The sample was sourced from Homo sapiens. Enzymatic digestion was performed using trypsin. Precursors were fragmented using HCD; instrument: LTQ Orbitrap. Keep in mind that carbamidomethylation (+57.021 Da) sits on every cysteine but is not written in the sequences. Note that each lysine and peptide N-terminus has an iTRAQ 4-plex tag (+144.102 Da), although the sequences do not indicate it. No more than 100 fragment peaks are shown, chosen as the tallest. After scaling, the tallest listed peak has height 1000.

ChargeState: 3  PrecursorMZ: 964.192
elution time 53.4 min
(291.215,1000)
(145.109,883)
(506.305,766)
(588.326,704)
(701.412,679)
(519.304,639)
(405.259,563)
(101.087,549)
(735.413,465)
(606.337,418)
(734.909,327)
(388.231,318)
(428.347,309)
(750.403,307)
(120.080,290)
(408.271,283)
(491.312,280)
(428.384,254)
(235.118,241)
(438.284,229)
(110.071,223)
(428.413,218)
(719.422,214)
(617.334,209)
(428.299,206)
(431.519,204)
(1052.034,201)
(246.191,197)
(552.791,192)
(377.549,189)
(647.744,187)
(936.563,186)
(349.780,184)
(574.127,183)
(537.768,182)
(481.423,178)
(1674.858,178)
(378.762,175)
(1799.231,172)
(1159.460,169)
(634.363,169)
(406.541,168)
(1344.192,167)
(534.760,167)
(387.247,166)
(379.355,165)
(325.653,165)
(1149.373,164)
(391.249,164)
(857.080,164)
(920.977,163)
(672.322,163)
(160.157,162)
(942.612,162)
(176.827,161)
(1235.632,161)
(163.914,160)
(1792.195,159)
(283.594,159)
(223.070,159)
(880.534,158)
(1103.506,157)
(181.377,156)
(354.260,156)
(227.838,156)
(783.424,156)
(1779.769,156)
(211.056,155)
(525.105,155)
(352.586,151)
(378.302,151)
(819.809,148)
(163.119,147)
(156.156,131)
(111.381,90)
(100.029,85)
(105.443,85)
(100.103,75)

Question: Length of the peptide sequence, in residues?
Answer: It has 21 residues.

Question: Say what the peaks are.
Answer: imm(H) 110.071 | imm(F) 120.080 | whole tag 145.109 | y1 291.215 | y2-18 387.247 | y2-17 388.231 | b2 391.249 | y2 405.259 | a3 491.312 | y3 506.305 | b3 519.304 | b4-18 588.326 | b4 606.337 | y4-17 617.334 | y4 634.363 | b5-18 701.412 | b5 719.422 | b10(2+) 734.909 | b10(2+) isotope 735.413 | internal-PHENK 750.403

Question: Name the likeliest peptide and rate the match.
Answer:
- VFQSLPHENKPLTLSNYQTNK [almost certain]

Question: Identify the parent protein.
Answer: Cystatin-B (CSTB, P04080), residues 69 to 89.